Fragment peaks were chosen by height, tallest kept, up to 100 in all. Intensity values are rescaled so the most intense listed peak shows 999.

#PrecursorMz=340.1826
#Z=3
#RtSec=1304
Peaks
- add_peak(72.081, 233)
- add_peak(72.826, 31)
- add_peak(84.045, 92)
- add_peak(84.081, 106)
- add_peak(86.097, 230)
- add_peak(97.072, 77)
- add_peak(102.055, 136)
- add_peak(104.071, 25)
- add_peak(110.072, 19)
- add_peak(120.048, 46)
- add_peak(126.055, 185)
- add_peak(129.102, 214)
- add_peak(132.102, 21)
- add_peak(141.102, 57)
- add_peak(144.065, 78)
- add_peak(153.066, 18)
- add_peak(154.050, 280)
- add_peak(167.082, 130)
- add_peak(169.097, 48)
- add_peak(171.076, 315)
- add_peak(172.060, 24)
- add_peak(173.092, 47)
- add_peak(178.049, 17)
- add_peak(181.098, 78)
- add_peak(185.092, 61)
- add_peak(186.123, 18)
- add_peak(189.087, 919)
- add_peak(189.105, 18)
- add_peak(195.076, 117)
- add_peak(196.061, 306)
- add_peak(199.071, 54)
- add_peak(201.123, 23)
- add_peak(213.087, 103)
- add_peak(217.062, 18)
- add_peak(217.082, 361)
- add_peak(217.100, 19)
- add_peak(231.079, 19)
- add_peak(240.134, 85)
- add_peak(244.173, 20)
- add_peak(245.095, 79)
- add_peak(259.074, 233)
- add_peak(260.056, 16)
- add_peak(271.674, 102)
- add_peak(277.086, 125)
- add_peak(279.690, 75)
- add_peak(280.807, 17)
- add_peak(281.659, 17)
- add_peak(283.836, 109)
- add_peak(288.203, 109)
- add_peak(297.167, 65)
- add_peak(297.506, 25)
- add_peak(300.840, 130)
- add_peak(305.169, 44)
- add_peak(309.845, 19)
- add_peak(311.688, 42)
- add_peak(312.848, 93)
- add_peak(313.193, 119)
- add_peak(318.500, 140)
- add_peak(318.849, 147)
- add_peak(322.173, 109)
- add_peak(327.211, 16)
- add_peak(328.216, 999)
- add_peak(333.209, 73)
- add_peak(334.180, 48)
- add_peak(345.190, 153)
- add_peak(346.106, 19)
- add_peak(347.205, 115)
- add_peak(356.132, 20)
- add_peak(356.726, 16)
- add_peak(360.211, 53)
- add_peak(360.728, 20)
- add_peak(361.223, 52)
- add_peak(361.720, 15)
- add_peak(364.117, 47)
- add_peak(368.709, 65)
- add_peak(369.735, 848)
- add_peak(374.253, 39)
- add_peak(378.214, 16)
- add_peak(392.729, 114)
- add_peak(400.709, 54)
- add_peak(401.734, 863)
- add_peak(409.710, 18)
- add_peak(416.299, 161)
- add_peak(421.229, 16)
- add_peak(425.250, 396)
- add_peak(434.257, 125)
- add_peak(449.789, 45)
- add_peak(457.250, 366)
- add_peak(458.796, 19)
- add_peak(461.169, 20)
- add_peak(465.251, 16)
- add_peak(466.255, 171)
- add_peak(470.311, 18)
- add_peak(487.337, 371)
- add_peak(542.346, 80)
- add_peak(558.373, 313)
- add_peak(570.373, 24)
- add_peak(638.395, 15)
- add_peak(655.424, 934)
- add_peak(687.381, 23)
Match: SEM(+15.99)PAAKRL [0.99]
Modified residues: oxidation on M3; Cleavages seen: 8 of 8; Protein's organism: Homo sapiens; Observed mass: 1017.526 Da
Peak identities: E-H2O immonium 84.045; K-NH3 immonium 84.081; L/I immonium 86.097; E immonium 102.055; y1 132.102; int(PA-CO) 141.102; int(PA) 169.097; a2 189.087; b2-H2O 199.071; b2 217.082; int(M(+15.99)P-CO) 217.100; int(PAA) 240.134; y4^2 244.173; int(M(+15.99)P) 245.095; int(EM(+15.99)-H2O) 259.074; int(EM(+15.99)) 277.086; y5^2 279.690; y2 288.203; precursor-CH4SO^3 318.849; y6^2 328.216; precursor-H2O^3 334.180; b3-H2O 346.106; b3 364.117; y7-CH4SO^2 369.735; y7^2 401.734; y3 416.299; y8-CH4SO^2 434.257; y8-H2O^2 457.250; b4 461.169; y8^2 466.255; y4-NH3 470.311; y4 487.337; y5 558.373; y6-NH3 638.395; y6 655.424

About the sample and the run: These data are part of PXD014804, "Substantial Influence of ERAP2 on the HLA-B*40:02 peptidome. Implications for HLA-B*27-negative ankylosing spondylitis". The sample is from Homo sapiens. The study asks how the aminopeptidase ERAP2 shapes the peptide repertoire presented by HLA-B*40:02, an MHC class I allele linked to ankylosing spondylitis. HLA-B*40:02-bound peptides from wild-type and CRISPR ERAP2-knockout C1R-B*40:02 transfectant cells were compared by label-free quantitative LC-MS/MS, with three independent preparations per cell line. No protease step here; the peptides were measured undigested. Precursors were fragmented using HCD; instrument: Q Exactive.